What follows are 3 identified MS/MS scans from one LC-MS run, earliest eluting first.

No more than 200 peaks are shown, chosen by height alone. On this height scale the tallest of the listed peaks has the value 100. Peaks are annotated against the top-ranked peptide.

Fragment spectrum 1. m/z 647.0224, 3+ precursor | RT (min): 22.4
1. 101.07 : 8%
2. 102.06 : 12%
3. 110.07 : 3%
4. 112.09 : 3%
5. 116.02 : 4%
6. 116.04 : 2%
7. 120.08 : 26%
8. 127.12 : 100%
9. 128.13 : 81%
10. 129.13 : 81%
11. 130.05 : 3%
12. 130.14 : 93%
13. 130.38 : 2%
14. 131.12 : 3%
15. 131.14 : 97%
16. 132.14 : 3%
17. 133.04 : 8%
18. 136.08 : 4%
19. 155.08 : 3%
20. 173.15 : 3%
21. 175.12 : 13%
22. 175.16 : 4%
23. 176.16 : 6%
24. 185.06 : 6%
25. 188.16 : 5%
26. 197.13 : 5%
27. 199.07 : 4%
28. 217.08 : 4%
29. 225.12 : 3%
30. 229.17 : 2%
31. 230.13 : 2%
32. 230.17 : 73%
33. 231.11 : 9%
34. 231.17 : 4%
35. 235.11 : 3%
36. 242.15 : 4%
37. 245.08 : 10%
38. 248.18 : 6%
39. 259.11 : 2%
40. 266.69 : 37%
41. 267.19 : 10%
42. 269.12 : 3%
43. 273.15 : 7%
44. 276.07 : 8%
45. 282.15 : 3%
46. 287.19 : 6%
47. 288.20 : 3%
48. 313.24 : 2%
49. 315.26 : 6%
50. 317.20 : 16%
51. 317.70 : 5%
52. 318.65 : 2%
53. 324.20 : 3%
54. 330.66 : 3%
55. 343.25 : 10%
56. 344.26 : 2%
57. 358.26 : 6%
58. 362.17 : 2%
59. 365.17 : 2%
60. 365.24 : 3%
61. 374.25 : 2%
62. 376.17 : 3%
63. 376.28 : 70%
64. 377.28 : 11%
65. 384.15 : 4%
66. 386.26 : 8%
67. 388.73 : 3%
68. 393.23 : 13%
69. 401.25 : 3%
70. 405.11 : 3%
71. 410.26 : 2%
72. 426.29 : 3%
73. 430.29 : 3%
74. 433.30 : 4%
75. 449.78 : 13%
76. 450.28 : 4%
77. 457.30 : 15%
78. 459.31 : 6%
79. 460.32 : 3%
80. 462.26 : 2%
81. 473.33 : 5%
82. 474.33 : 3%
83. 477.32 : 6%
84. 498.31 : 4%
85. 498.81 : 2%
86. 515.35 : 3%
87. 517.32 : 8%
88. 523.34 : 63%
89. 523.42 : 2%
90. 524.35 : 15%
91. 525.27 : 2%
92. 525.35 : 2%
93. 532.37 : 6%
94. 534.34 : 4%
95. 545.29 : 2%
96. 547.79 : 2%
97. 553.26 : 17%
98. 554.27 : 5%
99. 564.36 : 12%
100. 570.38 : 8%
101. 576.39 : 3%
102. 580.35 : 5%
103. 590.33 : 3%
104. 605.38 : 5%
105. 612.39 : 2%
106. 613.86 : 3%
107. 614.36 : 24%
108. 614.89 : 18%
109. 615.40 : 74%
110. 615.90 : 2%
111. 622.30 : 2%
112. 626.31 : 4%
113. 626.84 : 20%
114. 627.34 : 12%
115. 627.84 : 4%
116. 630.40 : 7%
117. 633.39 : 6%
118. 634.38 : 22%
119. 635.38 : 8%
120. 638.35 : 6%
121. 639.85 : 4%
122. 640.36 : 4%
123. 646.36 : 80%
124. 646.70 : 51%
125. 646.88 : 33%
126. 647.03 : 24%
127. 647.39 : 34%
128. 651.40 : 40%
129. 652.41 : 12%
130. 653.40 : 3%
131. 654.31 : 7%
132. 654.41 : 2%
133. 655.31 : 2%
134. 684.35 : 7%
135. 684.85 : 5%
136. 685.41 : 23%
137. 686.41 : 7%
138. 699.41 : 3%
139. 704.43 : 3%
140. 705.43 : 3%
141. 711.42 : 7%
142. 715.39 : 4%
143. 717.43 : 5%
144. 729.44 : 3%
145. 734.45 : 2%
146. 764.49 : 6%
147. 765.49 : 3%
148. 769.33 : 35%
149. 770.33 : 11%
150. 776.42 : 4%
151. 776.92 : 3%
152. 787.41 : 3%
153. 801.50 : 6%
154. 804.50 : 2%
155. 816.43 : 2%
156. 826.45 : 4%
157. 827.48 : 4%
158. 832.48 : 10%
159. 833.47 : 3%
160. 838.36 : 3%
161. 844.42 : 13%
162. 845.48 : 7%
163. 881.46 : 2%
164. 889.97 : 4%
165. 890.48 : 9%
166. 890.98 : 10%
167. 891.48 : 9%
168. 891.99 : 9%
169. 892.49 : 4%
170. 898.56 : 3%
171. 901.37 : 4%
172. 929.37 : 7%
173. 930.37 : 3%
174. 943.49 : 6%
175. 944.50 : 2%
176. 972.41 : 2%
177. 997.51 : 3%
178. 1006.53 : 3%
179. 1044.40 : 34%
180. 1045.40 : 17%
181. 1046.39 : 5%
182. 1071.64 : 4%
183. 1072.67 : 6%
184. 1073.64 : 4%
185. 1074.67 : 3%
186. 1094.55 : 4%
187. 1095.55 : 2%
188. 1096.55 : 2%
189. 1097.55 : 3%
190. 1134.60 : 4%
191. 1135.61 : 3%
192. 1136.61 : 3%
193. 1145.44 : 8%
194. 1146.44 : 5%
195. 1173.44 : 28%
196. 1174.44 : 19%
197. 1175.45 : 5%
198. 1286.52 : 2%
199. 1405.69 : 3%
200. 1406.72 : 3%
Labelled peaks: 101.07 immonium Q; 120.08 immonium F; 127.12 tag reporter; 128.13 tag reporter; 129.13 tag reporter; 130.14 tag reporter; 131.14 tag reporter; 132.14 tag reporter 13C; 230.17 intact tag; 231.17 intact tag 13C; 315.26 a1; 343.25 b1; 344.26 b1 13C; 358.26 y1-H2O; 376.28 y1; 377.28 y1 13C; 430.29 b2; 459.31 y2-H2O; 460.32 y2-H2O 13C; 477.32 y2; 517.32 b3; 547.79 y8²⁺; 564.36 y3; 612.39 b4-H2O; 630.40 b4; 699.41 b5-H2O; 711.42 y4; 717.43 b5; 826.45 y5; 827.48 b6-H2O; 845.48 b6; 997.51 y7; 1094.55 y8; 1095.55 y8 13C; 1096.55 y8 13C2
Match: (+229.16)-ISSISQPGNDFSTK(+229.16), probability 99%
Formula: C79[13C]8H141N19[15N]2O28; Calculated mass: 1938.0464 Da; Precursor mass error: -0.5 ppm; Intensity explained: 35%; Observed mass: 1938.045 Da

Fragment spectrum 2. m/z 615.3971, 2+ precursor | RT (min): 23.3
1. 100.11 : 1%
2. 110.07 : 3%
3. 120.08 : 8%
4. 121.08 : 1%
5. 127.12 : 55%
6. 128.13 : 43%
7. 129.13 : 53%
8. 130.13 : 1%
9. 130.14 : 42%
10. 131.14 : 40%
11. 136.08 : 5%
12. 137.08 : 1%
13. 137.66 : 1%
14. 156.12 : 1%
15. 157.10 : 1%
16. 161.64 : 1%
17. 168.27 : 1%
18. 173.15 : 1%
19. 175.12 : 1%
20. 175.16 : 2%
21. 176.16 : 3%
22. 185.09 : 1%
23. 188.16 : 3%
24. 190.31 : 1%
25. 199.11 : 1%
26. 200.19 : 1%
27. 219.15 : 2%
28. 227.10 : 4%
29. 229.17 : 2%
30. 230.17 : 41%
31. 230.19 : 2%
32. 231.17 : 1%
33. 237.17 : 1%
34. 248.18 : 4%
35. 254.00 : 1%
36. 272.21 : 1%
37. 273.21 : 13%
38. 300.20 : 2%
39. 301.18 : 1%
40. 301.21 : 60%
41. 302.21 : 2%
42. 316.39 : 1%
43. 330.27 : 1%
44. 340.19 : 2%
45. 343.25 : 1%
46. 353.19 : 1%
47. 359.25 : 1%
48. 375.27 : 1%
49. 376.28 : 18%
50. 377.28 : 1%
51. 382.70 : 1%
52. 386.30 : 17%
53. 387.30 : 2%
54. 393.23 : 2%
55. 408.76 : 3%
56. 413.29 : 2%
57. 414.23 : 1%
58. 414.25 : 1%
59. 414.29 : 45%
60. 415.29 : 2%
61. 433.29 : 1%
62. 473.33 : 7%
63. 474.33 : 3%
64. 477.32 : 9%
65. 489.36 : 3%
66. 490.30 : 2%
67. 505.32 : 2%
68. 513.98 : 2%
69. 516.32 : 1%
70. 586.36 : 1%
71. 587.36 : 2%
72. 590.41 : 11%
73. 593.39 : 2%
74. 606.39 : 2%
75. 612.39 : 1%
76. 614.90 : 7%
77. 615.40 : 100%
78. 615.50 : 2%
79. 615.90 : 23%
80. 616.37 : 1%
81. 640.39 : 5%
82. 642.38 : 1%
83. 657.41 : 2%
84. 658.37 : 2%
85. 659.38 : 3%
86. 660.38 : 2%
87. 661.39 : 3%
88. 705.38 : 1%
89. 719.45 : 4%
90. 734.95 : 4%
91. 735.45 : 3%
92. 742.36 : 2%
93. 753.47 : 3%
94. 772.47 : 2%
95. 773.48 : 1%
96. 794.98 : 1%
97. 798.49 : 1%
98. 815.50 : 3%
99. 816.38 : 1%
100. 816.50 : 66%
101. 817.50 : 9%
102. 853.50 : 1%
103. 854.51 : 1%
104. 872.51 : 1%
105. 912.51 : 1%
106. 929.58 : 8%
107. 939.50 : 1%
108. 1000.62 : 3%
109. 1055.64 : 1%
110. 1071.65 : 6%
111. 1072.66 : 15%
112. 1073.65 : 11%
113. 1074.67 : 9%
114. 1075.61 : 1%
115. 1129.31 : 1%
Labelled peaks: 127.12 tag reporter; 128.13 tag reporter; 129.13 tag reporter; 130.13 tag reporter; 130.14 tag reporter; 131.14 tag reporter; 199.11 internal-PE-CO; 227.10 internal-PE; 230.17 intact tag; 231.17 intact tag 13C; 273.21 a1; 301.21 b1; 302.21 b1 13C; 340.19 internal-IPE; 359.25 y1-NH3; 376.28 y1; 377.28 y1 13C; 386.30 a2; 387.30 a2 13C; 408.76 y5²⁺; 414.29 b2; 415.29 b2 13C; 477.32 y2; 590.41 y3; 606.39 p-H2O²⁺; 612.39 a4; 615.40 p²⁺; 615.90 p²⁺ 13C; 640.39 b4; 719.45 y4; 753.47 b5; 798.49 y5-H2O; 816.50 y5; 817.50 y5 13C; 854.51 b6; 929.58 y6
Match: (+229.16)-AIPELTK(+229.16), probability 99%
Formula: C51[13C]8H102N10[15N]2O15; Calculated mass: 1228.7797 Da; Precursor mass error: -0.0 ppm; Intensity explained: 79%; Observed mass: 1228.780 Da

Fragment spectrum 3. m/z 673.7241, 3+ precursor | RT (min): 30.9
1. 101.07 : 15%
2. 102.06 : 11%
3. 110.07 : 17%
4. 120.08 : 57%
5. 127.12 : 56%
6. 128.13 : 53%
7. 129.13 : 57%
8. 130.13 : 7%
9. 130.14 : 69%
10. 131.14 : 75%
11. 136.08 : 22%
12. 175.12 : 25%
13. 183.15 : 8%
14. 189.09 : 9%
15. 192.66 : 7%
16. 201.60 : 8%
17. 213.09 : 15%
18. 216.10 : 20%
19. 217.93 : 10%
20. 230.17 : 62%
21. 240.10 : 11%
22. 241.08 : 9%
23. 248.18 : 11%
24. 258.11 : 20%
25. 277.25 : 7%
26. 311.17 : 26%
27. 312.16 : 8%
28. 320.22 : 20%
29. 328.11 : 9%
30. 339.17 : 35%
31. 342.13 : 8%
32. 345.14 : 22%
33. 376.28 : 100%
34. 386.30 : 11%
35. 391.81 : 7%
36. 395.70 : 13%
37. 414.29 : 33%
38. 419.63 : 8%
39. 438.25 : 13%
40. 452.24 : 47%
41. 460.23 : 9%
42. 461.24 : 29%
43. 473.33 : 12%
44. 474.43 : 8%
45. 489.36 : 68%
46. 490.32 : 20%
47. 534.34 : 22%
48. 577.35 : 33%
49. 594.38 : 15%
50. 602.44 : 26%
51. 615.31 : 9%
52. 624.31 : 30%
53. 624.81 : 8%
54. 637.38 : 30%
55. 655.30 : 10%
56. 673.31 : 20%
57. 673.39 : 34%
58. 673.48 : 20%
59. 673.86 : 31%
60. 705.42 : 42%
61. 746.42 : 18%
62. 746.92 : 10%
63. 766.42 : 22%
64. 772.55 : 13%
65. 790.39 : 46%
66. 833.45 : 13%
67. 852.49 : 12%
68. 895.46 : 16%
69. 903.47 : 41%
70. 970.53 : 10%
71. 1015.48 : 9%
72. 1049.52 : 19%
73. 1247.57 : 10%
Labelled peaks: 101.07 immonium Q; 102.06 immonium E; 127.12 tag reporter; 128.13 tag reporter; 129.13 tag reporter; 130.13 tag reporter; 130.14 tag reporter; 131.14 tag reporter; 230.17 intact tag; 345.14 internal-SQE; 376.28 y1; 489.36 y2; 602.44 y3; 772.55 y5; 790.39 b5; 903.47 b6
Match: (+229.16)-AM(+15.99)IDNISQEVALLK(+229.16), probability 90%
Formula: C83[13C]8H157N19[15N]2O27S; Calculated mass: 2018.1488 Da; Precursor mass error: +0.8 ppm; Intensity explained: 42%; Observed mass: 2018.150 Da

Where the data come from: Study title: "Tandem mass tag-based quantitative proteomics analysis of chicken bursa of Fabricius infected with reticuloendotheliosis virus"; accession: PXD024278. Species of origin: Gallus gallus. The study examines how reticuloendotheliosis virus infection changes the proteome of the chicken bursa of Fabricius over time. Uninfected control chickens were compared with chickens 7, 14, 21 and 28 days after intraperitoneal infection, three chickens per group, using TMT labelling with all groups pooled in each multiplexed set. Conditions of this sample: strain: specific-pathogen-free chicken; material: bursa of Fabricius; fraction: 5. Proteolytic enzyme: trypsin. Fragmentation was carried out by HCD, with Q Exactive Plus as the instrument.